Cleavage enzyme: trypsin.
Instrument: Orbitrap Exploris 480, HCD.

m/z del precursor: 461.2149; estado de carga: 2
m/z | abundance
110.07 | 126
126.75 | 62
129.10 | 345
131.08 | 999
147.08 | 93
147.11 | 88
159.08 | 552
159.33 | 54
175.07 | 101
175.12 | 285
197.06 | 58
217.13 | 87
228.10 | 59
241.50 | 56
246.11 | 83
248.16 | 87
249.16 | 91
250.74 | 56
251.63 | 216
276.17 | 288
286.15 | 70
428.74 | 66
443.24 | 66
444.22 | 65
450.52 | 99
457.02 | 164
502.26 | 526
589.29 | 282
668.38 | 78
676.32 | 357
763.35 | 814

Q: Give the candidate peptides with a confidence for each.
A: SASSSPETR [0.99]

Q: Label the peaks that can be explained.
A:
a2 131.08
y7 763.35
b2 159.08
y4 502.26
y6 676.32
y2 276.17
y1 175.12
y5 589.29
y4 2+ 251.63
int SS 175.07
int SS-CO 147.08
b3 246.11
y5-H2O 2+ 286.15
b3-H2O 228.10

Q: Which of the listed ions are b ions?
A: b2 and b3.

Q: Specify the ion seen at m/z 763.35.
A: The identity of the m/z 763.35 peak is y7: the last 7 residues (SSSPETR), charge 1+.

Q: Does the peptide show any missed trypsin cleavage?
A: No site was missed.

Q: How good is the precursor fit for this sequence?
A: Theoretical m/z = 461.2172, thus error = -5.1 ppm.